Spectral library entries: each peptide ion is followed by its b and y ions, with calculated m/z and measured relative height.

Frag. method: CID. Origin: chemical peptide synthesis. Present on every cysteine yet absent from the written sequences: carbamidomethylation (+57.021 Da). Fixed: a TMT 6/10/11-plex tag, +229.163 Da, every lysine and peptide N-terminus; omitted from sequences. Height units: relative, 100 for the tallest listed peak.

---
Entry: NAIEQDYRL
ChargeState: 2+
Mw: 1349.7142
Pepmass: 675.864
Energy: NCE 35
productMz: [1063.526, 1007.516, 936.479, 900.462, 823.394, 785.435, 694.352, 657.377, 610.317, 528.334, 451.266, 415.250, 344.213]
relInt: [2, 3, 3, 100, 3, 4, 5, 10, 7, 9, 94, 6, 4]
ann: ["b7", "y8", "y7", "b6", "y6", "b5", "y5", "b4", "b8 2+", "b3", "y3", "b2", "b1"]

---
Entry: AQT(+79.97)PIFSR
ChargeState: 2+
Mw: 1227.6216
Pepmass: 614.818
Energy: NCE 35
productMz: [1054.517, 967.485, 820.417, 619.356, 522.303, 429.266, 409.219, 400.689, 301.207, 262.151, 175.119]
relInt: [2, 6, 14, 100, 4, 6, 17, 5, 6, 5, 2]
ann: ["b7", "b6", "b5", "y5", "y4", "b2", "y3", "y6 2+", "b1", "y2", "y1"]

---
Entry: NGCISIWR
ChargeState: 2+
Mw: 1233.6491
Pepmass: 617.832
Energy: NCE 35
productMz: [1060.545, 891.451, 874.465, 834.429, 761.381, 674.398, 561.314, 474.282, 446.229, 417.718, 401.235, 361.198, 344.213, 175.119]
relInt: [49, 43, 100, 11, 64, 41, 49, 9, 2, 2, 8, 11, 65, 9]
ann: ["b7", "y7", "b6", "y6", "b5", "y5", "y4", "y3", "y7 2+", "y6 2+", "b2", "y2", "b1", "y1"]

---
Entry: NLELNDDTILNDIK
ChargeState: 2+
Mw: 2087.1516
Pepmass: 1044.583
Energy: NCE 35
productMz: [1744.953, 1712.890, 1631.869, 1599.806, 1502.826, 1484.779, 1389.742, 1370.736, 1275.699, 1257.652, 1160.672, 1144.568, 1045.646, 944.598, 928.494, 872.980, 831.514, 816.438, 813.467, 718.430, 699.424, 695.375, 604.387, 586.340, 580.840, 489.360, 457.297, 376.276, 344.213]
relInt: [8, 19, 8, 62, 25, 11, 24, 20, 16, 32, 56, 19, 2, 19, 93, 2, 37, 6, 27, 20, 34, 1, 17, 58, 1, 100, 14, 31, 16]
ann: ["y13", "b13", "y12", "b12", "y11", "b11", "y10", "b10", "y9", "b9", "y8", "b8", "y7", "y6", "b6", "y13 2+", "y5", "y12 2+", "b5", "y4", "b4", "y10 2+", "y3", "b3", "y8 2+", "y2", "b2", "y1", "b1"]

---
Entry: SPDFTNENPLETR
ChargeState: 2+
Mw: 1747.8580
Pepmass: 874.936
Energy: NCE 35
productMz: [1574.754, 1473.706, 1432.670, 1344.663, 1335.618, 1231.579, 1220.591, 1134.526, 1073.522, 1020.484, 972.474, 891.441, 858.432, 777.398, 729.389, 716.839, 676.350, 615.346, 537.265, 529.282, 518.293, 414.255, 405.209, 317.202, 276.167]
relInt: [6, 27, 62, 6, 4, 1, 100, 35, 11, 29, 9, 7, 8, 8, 39, 8, 10, 20, 1, 82, 1, 1, 2, 23, 13]
ann: ["b12", "b11", "y12", "b10", "y11", "b9", "y10", "b8", "y9", "b7", "y8", "b6", "y7", "b5", "y6", "y12 2+", "b4", "y5", "y9 2+", "b3", "y4", "b2", "y3", "b1", "y2"]

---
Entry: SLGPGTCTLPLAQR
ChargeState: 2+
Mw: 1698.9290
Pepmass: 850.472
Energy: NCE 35
productMz: [1525.825, 1397.766, 1383.741, 1326.729, 1270.657, 1213.645, 1116.592, 1059.562, 1003.508, 958.514, 902.460, 798.483, 742.430, 697.436, 692.374, 641.382, 635.832, 607.322, 584.361, 487.308, 430.286, 374.215, 317.202, 303.178]
relInt: [19, 10, 34, 16, 100, 85, 88, 12, 26, 25, 11, 15, 18, 17, 3, 10, 4, 10, 70, 51, 41, 5, 36, 4]
ann: ["b13", "b12", "y13", "b11", "y12", "b10", "b9", "y9", "b8", "y8", "b7", "y7", "b6", "y6", "y13 2+", "b5", "y12 2+", "y11 2+", "b4", "b3", "b2", "y3", "b1", "y2"]

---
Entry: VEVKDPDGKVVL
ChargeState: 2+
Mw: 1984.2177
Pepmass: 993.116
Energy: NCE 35
productMz: [1656.994, 1527.951, 1428.883, 1298.736, 1241.714, 1071.625, 1029.635, 956.598, 927.569, 914.608, 878.035, 829.000, 828.500, 764.479, 744.518, 714.945, 687.497, 621.361, 557.350, 458.281, 329.239]
relInt: [3, 2, 3, 1, 46, 5, 100, 79, 26, 18, 23, 11, 13, 6, 52, 1, 1, 6, 3, 5, 1]
ann: ["y11", "y10", "y9", "b8", "b7", "y8", "b5", "y7", "b11 2+", "b4", "b10 2+", "y11 2+", "b9 2+", "y10 2+", "y5", "y9 2+", "y4", "b7 2+", "b3", "b2", "b1"]

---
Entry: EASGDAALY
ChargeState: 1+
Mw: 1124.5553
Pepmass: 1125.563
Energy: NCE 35
productMz: [944.489, 831.405, 760.367, 689.330, 574.303, 517.282, 430.250, 359.213]
relInt: [100, 91, 37, 93, 4, 6, 6, 6]
ann: ["b8", "b7", "b6", "b5", "b4", "b3", "b2", "b1"]

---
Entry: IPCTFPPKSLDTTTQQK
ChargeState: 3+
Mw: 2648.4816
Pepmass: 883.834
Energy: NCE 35
productMz: [1802.042, 1250.679, 1163.647, 1154.125, 1137.614, 1105.598, 1073.585, 1050.563, 1025.583, 975.059, 959.031, 935.536, 901.525, 857.984, 852.998, 848.454, 834.488, 804.472, 800.470, 743.928, 733.441, 701.385, 700.412, 632.393, 504.334, 376.276, 343.254]
relInt: [1, 2, 1, 100, 3, 2, 2, 2, 4, 3, 1, 14, 16, 15, 4, 6, 4, 1, 2, 1, 2, 2, 2, 2, 2, 2, 13]
ann: ["y12", "y9", "y8", "y16 2+", "b16 2+", "y15 2+", "b15 2+", "y7", "y14 2+", "y13 2+", "b13 2+", "y6", "y12 2+", "b11 2+", "y11 2+", "b5", "y5", "y10 2+", "b10 2+", "b9 2+", "y4", "b4", "b8 2+", "y3", "y2", "y1", "b1"]

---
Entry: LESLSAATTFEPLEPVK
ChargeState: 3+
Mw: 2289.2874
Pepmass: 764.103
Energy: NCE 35
productMz: [1379.726, 1250.683, 1187.687, 1103.615, 1040.619, 1002.567, 974.527, 911.576, 910.006, 901.519, 830.482, 814.524, 730.914, 701.440, 695.395, 672.413, 644.871, 594.347, 572.397, 559.329, 520.813, 475.344, 472.297, 456.292, 376.276, 351.223, 343.254, 286.702]
relInt: [35, 7, 3, 9, 12, 11, 2, 56, 1, 17, 8, 4, 5, 16, 2, 11, 5, 3, 100, 1, 7, 2, 1, 29, 13, 1, 2, 1]
ann: ["b11", "b10", "y8", "b9", "y7", "b8", "y16 2+", "y6", "y15 2+", "b7", "b6", "y5", "y11 2+", "y4", "y10 2+", "b4", "y9 2+", "y8 2+", "y3", "b3", "y7 2+", "y2", "b2", "y6 2+", "y1", "y4 2+", "b1", "y3 2+"]